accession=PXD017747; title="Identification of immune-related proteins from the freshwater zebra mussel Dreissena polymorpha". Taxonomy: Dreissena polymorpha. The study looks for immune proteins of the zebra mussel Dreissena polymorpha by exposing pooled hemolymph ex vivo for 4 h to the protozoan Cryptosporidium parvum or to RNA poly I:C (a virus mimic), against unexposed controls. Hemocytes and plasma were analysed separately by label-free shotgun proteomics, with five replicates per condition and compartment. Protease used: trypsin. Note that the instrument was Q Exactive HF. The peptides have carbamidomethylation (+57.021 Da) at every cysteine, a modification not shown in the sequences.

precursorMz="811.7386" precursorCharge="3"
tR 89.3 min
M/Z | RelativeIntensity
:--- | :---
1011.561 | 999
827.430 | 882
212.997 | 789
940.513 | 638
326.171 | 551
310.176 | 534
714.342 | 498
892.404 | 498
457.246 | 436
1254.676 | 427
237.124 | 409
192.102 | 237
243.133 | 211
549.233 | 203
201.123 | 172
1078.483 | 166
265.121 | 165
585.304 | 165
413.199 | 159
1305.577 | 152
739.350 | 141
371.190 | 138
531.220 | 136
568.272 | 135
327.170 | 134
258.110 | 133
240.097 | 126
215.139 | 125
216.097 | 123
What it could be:
* YTGGTSPLDWTGSVAILEQFYK	very high
PTMs: none; Elemental formula: C113H165N25O35
Assigned peaks: 215.14: int LE-CO, 216.10: int TGG, 237.12: a2, 240.10: int EQ-H2O, 243.13: int LE, 258.11: int EQ, 265.12: b2, 310.18: y2, 326.17: int PLD, 371.19: int LEQ, 457.25: y3, 549.23: b6-H2O, 568.27: y4-NH3, 585.30: y4, 714.34: y5, 827.43: y6, 892.40: b9, 940.51: y7, 1011.56: y8, 1078.48: b10, 1254.68: y11, 1305.58: b13-H2O